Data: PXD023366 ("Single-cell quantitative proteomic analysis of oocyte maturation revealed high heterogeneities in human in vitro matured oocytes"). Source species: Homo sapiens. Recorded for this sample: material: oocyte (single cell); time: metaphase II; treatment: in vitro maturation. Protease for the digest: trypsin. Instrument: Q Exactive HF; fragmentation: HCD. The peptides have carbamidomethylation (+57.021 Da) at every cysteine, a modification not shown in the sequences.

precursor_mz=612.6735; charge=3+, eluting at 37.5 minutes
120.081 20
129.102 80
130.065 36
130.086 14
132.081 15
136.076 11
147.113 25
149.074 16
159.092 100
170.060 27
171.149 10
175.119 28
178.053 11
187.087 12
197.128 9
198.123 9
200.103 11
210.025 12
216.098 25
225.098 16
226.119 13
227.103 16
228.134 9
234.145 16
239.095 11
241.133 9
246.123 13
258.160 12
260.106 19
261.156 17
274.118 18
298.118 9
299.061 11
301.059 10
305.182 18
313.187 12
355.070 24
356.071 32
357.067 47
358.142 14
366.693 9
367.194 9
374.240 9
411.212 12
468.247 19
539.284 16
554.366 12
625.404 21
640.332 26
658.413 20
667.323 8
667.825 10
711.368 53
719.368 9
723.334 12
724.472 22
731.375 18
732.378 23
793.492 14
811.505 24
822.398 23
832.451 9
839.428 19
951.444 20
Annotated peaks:
  129.102 y1-18
  130.086 y1-17
  136.076 Imm-Y
  147.113 y1
  159.092 Imm-W
  234.145 y2
  305.182 y3
  313.187 IAQ internal
  411.212 y8-18^2+
  468.247 y4
  539.284 y5
  554.366 b5
  625.404 b6
  640.332 y6
  711.368 y7
  724.472 b7
  793.492 b8-18
  811.505 b8
  822.398 y8-17
  839.428 y8
Candidates, best first:
1) KIAQLAVSWQATAYASK (0.99)
Modifications: none | Precursor mass error: +2.5 ppm | Share of listed intensity explained: 44% | Backbone bonds with an ion: 12 of 16 | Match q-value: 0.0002 | From protein: ATPase family AAA domain-containing protein 3C (ATAD3C, Q5T2N8) | Location: 354-370 | Organism: Homo sapiens | Measured neutral mass: 1834.999 Da